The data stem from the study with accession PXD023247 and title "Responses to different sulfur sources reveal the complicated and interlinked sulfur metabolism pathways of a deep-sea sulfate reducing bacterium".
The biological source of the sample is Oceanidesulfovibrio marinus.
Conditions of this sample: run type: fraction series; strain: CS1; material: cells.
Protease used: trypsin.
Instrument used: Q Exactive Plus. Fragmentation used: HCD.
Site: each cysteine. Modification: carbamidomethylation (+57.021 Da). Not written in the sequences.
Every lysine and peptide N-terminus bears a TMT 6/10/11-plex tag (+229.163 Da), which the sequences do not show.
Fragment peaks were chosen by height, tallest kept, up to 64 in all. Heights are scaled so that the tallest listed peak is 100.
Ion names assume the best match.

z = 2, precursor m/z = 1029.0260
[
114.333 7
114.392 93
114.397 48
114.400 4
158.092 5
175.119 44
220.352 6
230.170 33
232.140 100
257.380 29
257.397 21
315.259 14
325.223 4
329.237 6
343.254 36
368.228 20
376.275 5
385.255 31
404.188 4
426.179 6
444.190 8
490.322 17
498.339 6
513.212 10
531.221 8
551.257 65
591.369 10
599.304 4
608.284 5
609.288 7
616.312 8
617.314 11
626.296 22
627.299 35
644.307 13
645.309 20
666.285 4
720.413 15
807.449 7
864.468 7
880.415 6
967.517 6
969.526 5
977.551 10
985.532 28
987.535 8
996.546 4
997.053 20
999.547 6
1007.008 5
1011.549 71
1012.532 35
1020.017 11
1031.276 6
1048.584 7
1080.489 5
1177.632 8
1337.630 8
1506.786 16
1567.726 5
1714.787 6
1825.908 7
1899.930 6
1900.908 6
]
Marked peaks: 232.140 [y2+]; 551.257 [y5+]; 175.119 [y1+]; 343.254 [b1+]; 230.170 [tag ion]; 490.322 [b2+]; 1506.786 [b12+]; 720.413 [b4+]; 315.259 [a1+]; 1020.017 [parent-H2O++]; 591.369 [b3+]; 977.551 [b7+]; 1337.630 [y13+]; 1177.632 [b9+]; 1048.584 [b8+]; 1825.908 [b15+]; 807.449 [b5+]; 864.468 [b6+]; 1714.787 [y16+]; 880.415 [y8+]; 1567.726 [y15+]; 158.092 [y1-NH3+]; 1080.489 [y10+]; 404.188 [y4+]; 666.285 [y6+]
Ranking:
#1 LFTESGLAETLDFGDGR | confident
Modified residues: only the fixed ones
Elemental formula: C88[13C]4H142N21[15N]O31
Calculated mass: 2056.0316 Da
Cleavages seen: 14 of 16
Species: Oceanidesulfovibrio marinus
Precursor neutral mass: 2056.037 Da